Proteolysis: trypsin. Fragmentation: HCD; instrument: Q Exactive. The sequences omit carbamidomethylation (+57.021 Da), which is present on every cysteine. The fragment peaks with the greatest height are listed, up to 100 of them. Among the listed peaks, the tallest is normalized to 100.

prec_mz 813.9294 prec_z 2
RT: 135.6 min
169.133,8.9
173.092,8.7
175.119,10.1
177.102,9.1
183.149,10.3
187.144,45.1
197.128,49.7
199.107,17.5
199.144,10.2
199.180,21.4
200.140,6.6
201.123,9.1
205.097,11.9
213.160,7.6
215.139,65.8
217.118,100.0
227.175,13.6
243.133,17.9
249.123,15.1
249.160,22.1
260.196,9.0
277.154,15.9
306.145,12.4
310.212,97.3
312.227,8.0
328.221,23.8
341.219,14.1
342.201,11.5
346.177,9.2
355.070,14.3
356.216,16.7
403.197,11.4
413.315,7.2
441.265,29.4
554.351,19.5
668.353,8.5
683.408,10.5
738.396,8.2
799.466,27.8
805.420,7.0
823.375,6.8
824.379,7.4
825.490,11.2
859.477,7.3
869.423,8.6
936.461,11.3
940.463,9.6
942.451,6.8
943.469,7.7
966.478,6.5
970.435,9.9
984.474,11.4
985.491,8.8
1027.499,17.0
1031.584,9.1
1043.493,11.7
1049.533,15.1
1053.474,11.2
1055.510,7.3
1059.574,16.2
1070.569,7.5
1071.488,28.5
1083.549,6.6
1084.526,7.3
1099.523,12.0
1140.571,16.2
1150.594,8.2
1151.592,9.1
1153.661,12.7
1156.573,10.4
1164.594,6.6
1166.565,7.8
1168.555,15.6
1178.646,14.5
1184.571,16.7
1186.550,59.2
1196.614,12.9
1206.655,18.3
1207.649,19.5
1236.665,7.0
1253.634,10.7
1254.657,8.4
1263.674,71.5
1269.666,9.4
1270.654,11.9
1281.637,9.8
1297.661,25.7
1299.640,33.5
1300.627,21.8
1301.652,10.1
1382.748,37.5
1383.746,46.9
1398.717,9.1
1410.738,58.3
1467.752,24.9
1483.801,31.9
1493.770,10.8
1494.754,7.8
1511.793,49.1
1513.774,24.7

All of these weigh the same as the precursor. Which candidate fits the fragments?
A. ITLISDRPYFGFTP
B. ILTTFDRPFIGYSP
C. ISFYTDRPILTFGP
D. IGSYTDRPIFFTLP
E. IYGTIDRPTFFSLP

Answer A: ITLISDRPYFGFTP.

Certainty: 0.99
Fragment ions:
177.102,int. FG-CO
187.144,a2
197.128,b2-H2O
199.107,y2-H2O
199.180,int. LI-CO
201.123,int. IS
205.097,int. FG
215.139,b2
217.118,y2
227.175,int. LI
249.123,int. FT
306.145,int. GFT
310.212,b3-H2O
328.221,b3
346.177,y3-H2O
403.197,y4-H2O
799.466,b7
805.420,p-NH3++
966.478,y8-H2O
984.474,y8
1031.584,a9
1059.574,b9
1099.523,y9
1168.555,y10-H2O
1186.550,y10
1206.655,b10
1207.649,b10 isotope
1263.674,b11
1281.637,y11-H2O
1299.640,y11
1382.748,a12
1383.746,a12 isotope
1410.738,b12
1483.801,a13
1493.770,b13-H2O
1494.754,b13-NH3
1511.793,b13
1513.774,y13